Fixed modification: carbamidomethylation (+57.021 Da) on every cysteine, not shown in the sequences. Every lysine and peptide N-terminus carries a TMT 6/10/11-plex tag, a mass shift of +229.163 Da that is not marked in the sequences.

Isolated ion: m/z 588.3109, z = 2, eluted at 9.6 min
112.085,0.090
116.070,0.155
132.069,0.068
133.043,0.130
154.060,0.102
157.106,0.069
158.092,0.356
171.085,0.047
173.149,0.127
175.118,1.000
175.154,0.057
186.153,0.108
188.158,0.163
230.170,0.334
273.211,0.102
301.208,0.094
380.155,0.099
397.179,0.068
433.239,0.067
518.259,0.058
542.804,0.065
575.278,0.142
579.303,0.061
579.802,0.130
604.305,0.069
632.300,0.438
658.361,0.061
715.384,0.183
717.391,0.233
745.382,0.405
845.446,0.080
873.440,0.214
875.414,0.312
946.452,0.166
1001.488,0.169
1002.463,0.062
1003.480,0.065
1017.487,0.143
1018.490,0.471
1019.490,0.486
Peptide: ACGGGIQQR (very strong, 99%)
Intensity explained: 64%
Source protein: SRCR domain-containing protein (HaLaN_16110, A0A699ZAM3)
Location: 228-236
Neutral mass: 1174.607 Da
Residues the ladder does not order: none
Annotation: [(175.118, "y1"), (632.300, "b5"), (745.382, "b6"), (158.092, "y1-17"), (230.170, "intact tag"), (875.414, "y8"), (717.391, "a6"), (873.440, "b7"), (715.384, "y7"), (575.278, "b4"), (579.802, "prec-17^2"), (133.043, "Imm-C(cam)"), (273.211, "a1"), (301.208, "b1"), (112.085, "Imm-R-17"), (845.446, "a7"), (157.106, "y1-18"), (604.305, "a5"), (433.239, "a2"), (579.303, "prec-18^2"), (658.361, "y6"), (518.259, "b3")]

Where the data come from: EVs isolated from culture medium; proteins extracted with an exosome protein kit, reduced with DTT, alkylated with iodoacetamide, trypsin digested, C18 desalted, TMT labelled, HPLC fractionated, LC-MS/MS, MaxQuant. Sample details: organism: Haematococcus pluvialis; material: extracellular vesicles from culture medium; treatment: high light (350 µmol/m2/s) and sodium acetate (45 mM) stress; extract: exosome protein extraction kit, tryptic peptides; method: TMT labelling, HPLC fractionation, LC-MS/MS. Proteins were cut into peptides with trypsin.